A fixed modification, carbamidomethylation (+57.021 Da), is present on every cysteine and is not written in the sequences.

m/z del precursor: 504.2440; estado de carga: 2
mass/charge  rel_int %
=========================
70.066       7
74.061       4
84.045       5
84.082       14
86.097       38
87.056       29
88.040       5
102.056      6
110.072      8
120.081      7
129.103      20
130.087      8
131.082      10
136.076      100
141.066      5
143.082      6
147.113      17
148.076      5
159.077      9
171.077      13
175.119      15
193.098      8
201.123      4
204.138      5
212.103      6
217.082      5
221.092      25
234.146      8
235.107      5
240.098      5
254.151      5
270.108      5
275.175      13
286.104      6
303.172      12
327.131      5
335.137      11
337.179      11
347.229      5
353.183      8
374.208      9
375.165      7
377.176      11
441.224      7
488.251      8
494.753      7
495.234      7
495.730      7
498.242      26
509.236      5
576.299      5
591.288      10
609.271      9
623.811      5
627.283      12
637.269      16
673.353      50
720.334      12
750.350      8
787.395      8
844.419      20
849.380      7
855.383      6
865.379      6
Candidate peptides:
1. YGNPNDSIK	almost certain, 99%
Elemental formula: C43H66N12O16
Precursor error: +1.5 ppm
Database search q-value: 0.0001
Protein match: Pre-mRNA-processing factor 39 (PRP39, P39682)
Location: 62-70
Organism: Saccharomyces cerevisiae
Measured neutral mass: 1006.473 Da
Residues the ladder does not order: N5-D6, S7-I8
Fragment matches: 147.113 y1; 347.229 y3; 576.299 y5; 673.353 y6; 337.179 y6++; 787.395 y7; 844.419 y8; 221.092 b2; 335.137 b3; 129.103 y1-H2O; 130.087 y1-NH3; 193.098 a2; 495.234 precursor-H2O++; 495.730 precursor-NH3++; 201.123 internal SI; 212.103 internal NP; 327.131 internal PND; 70.066 Imm-P; 84.082 Imm-K-NH3; 86.097 Imm-L/I; 87.056 Imm-N; 88.040 Imm-D; 136.076 Imm-Y

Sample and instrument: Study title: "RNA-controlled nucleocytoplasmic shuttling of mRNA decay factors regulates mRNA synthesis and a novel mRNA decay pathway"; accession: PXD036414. The biological material was derived from Saccharomyces cerevisiae. Sample details: treatment: anti-FLAG pull-down (bait Xrn1-FLAG); extract: SDS-PAGE in-gel tryptic digest. Proteolysis was carried out with trypsin. Mass spectrometer: Q Exactive. Fragmentation method: HCD.